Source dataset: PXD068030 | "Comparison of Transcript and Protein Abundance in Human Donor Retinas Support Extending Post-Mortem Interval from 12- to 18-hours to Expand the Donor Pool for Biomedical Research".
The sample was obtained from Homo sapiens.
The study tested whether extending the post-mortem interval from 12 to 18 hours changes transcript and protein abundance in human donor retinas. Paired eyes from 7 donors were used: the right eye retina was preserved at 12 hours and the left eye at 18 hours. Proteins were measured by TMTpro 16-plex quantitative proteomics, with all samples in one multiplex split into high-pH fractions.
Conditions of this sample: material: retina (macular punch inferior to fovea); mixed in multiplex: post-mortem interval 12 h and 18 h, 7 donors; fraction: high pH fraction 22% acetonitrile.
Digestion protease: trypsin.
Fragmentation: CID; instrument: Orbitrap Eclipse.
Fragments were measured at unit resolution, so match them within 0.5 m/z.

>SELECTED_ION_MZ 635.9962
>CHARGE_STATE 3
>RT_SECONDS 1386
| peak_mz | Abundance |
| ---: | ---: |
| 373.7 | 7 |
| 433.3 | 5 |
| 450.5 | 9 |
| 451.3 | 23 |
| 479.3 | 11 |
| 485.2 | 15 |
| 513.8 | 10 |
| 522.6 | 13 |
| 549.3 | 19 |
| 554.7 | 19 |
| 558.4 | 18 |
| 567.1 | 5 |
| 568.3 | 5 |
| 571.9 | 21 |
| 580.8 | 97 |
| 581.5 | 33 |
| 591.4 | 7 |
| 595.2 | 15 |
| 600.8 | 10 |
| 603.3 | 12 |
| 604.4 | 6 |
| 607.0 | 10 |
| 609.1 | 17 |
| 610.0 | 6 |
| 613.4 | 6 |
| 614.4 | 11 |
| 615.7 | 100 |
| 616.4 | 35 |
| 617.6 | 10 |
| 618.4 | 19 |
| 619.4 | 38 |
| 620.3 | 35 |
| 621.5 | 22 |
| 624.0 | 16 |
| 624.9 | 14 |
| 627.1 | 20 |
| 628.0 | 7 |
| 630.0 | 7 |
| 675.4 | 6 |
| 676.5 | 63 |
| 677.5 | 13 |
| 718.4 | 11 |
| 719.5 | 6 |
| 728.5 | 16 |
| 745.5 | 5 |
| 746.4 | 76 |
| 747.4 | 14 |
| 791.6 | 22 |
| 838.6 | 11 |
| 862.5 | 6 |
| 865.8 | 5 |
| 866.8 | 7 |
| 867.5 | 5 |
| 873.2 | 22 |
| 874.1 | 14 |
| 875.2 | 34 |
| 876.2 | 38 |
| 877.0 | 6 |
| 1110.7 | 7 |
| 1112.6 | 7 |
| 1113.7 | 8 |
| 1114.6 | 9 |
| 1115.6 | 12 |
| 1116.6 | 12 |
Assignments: b4^2 373.7; y1 451.3; b7^2 479.3; b8-H2O^2 513.8; b9-H2O^2 549.3; b9^2 558.4; y10^2 580.8; b10-H2O^2 607.0; b10^2 615.7; y3 619.4; y4 676.5; y4 13C 677.5; a4 718.4; b13^2 728.5; b4 746.4; b4 13C 747.4; y5 791.6; y6 862.5; b9 1115.6
Suggested sequence: (+304.21)-GC(+57.02)SHPGGSADGPAK(+304.21) (confidence 0.99)
Mods: a TMTpro tag on the N-terminus, carbamidomethylation on C2 and a TMTpro tag on K14 | Molecular formula: C67[13C]14H130N20[15N]4O26S | Mass error: +0.4 ppm | Share of listed intensity explained: 48% | Bond coverage: 7 of 13 | Protein: DNA repair protein complementing XP-C cells (XPC, Q01831) | Position in protein: 59-72 | Precursor neutral mass: 1904.967 Da | Residues whose order the peaks leave open: G1-H4, P5-G7, P12-A13